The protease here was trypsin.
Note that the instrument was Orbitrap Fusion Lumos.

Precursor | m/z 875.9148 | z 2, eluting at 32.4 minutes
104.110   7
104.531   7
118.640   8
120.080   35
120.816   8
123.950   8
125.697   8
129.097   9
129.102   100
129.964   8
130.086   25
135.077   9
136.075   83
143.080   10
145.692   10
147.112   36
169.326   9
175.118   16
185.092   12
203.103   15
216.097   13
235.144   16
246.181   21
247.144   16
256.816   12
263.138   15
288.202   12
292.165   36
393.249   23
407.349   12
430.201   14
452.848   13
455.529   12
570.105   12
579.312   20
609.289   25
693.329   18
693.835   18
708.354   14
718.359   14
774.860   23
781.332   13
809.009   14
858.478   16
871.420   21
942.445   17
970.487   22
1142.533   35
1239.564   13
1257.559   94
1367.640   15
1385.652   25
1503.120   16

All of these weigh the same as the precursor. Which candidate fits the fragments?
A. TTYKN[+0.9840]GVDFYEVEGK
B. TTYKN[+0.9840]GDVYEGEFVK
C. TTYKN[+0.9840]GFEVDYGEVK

Candidate B.

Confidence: 99%
Labelled peaks:
120.080 immonium F
129.102 y1-18
130.086 y1-17
136.075 immonium Y
147.112 y1
185.092 b2-18
203.103 b2
235.144 VY-28 internal
246.181 y2
247.144 FV internal
263.138 VY internal
292.165 YK internal
393.249 y3
579.312 y5
609.289 b5
693.329 y12^2+
693.835 y12^2+ iso1
708.354 y6
774.860 y13^2+
781.332 b7
871.420 y7
970.487 y8
1142.533 y10
1257.559 y11
1367.640 y12-18
1385.652 y12